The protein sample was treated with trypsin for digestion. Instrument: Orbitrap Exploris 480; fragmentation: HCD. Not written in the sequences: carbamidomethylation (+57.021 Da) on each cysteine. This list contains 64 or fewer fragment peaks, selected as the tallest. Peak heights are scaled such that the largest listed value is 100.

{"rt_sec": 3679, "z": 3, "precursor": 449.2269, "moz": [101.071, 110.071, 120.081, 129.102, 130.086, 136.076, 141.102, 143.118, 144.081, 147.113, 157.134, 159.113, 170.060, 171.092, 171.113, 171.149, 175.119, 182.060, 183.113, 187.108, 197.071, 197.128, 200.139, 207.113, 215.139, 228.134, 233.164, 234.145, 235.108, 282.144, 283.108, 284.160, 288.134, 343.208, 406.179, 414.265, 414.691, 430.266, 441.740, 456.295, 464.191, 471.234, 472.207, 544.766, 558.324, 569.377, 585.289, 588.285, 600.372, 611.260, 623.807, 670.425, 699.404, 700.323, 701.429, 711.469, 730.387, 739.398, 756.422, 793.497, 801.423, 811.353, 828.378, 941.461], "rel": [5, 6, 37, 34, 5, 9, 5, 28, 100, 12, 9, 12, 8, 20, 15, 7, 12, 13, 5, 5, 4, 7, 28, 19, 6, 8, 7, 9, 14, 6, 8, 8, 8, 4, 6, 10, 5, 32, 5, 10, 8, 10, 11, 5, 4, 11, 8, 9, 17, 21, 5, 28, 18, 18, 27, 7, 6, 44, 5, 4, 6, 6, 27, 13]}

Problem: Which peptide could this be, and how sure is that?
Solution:
1) VASFLQDICHR (99%)

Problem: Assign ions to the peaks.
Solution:
imm F: 120.081
a_2: 143.118
y_6: 828.378
y_5: 700.323
b_2: 171.113
y_7: 941.461
y_1: 175.119
y_3: 472.207
y_7^2: 471.234
y_9^2: 588.285
y_4: 585.289
imm H: 110.071
y_6-NH3^2: 406.179
y_6-NH3: 811.353
imm Q: 101.071
y_6^2: 414.691
y_10^2: 623.807
y_8^2: 544.766
Probably co-isolated: NLTLIAPR (2+), giving b_2 228.134, y_3 343.208, y_4 456.295, y_5 569.377, y_6 670.425